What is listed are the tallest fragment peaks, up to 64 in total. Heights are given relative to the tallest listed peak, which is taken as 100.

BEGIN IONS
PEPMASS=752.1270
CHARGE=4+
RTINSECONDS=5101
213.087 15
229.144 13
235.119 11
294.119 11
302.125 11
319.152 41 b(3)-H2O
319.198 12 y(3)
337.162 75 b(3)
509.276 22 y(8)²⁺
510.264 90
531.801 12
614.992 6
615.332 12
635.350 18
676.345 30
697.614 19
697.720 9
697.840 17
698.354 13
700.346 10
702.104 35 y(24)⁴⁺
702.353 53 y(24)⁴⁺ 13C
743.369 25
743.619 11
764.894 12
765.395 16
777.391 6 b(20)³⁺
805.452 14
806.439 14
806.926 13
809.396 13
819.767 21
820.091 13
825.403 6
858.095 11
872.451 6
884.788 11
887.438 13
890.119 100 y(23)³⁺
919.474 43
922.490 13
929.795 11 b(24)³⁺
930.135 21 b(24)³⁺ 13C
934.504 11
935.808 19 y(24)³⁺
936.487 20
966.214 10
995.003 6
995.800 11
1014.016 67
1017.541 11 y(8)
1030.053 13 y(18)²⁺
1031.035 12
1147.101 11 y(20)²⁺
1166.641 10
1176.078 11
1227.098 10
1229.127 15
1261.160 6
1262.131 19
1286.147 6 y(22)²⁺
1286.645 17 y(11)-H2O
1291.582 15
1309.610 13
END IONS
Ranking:
1. AQHPDYSFGELSRLVGTEWRNLETAK at M+1, probable, 90%
PTMs: none
Molecular formula: C133H202N38O42
Calculated mass: 3003.4839 Da
Intensity explained: 36%
Observed mass: 3004.479 Da (M+1 peak)
Stretches of unproven order: A1-Q2, D5-Y6, S7-F8, G9-E18, W19-R20, N21-E23, A25-K26

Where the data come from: Organism: Homo sapiens. Conditions of this sample: strain: U2OS; treatment: hydroxyurea; time: 24 h; extract: His10-SUMO-2 conjugate purification (denaturing). enzyme=trypsin. How were the ions fragmented? By HCD.